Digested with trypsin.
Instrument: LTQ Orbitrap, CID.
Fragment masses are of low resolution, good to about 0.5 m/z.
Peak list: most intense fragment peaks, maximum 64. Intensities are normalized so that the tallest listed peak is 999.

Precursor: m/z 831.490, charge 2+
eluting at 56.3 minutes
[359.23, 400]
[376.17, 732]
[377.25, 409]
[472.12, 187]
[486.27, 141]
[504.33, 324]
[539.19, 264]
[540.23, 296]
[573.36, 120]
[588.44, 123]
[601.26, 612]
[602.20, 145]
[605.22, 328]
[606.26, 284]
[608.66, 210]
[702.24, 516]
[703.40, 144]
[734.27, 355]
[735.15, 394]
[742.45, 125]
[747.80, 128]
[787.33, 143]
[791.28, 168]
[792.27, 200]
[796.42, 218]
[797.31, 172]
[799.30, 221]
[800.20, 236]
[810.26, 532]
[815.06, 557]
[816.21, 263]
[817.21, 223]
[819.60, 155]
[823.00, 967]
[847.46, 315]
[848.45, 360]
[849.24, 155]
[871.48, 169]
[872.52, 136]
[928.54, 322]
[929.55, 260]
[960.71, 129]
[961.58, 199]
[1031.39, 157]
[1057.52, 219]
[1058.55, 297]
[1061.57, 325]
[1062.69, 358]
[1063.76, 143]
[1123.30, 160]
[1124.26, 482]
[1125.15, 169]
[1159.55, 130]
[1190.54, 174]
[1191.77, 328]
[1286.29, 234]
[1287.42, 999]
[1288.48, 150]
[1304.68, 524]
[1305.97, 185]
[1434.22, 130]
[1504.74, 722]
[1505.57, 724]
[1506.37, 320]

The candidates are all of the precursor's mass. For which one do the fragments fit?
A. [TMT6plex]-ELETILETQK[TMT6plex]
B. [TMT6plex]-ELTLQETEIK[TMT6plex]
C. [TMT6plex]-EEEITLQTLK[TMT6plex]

It's A: [TMT6plex]-ELETILETQK[TMT6plex].

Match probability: 0.99
Fragment assignments: 376.17 y1, 504.33 y2, 605.22 y3, 734.27 y4, 847.46 y5, 960.71 y6, 1061.57 y7, 1190.54 y8, 359.23 b1, 472.12 b2, 601.26 b3, 702.24 b4, 928.54 b6, 1057.52 b7, 486.27 y2-H2O, 573.36 a3, 602.20 b3+i, 703.40 b4+i